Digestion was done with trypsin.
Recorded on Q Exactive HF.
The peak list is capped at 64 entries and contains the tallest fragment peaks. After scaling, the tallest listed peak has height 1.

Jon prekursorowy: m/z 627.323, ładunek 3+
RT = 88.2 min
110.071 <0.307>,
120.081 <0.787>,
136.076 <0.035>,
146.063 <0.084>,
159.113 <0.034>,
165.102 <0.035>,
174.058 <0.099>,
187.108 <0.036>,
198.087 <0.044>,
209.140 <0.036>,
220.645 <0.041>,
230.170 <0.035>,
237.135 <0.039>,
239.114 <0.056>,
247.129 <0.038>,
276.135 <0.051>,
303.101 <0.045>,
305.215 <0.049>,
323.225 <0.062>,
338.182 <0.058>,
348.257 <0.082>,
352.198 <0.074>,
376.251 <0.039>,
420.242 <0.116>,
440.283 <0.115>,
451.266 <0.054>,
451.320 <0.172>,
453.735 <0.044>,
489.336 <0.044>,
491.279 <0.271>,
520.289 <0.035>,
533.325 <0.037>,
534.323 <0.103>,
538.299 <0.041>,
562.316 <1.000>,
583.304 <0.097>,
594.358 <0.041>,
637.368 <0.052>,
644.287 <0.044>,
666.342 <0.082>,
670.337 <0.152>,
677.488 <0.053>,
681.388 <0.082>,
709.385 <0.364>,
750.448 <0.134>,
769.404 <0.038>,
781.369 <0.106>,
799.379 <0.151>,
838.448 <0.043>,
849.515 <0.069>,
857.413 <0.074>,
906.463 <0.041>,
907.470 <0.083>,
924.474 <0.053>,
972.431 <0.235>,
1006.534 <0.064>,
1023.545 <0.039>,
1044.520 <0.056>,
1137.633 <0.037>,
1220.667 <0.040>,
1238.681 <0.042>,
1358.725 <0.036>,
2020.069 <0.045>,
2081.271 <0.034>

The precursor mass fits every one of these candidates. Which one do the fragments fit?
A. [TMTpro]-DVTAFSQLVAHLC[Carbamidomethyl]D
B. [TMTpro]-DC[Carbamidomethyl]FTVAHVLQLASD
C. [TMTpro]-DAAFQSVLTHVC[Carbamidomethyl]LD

C, peptide [TMTpro]-DAAFQSVLTHVC[Carbamidomethyl]LD. b and y ions matched in the spectrum: 2 for A, 1 for B and 8 for C.

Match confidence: confident, 99%
Peaks accounted for:
247.13 → y2
857.41 → y7
420.24 → b1
491.28 → b2
562.32 → b3
709.39 → b4
924.47 → b6
1023.55 → b7
906.46 → b6-H2O
534.32 → a3
681.39 → a4
159.11 → internal SV-CO
187.11 → internal SV
209.14 → internal HV-CO
237.14 → internal HV
239.11 → internal TH
276.14 → internal FQ
338.18 → internal THV
352.20 → internal LTH
451.27 → internal VLTH
110.07 → Imm-H
120.08 → Imm-F
305.22 → whole tag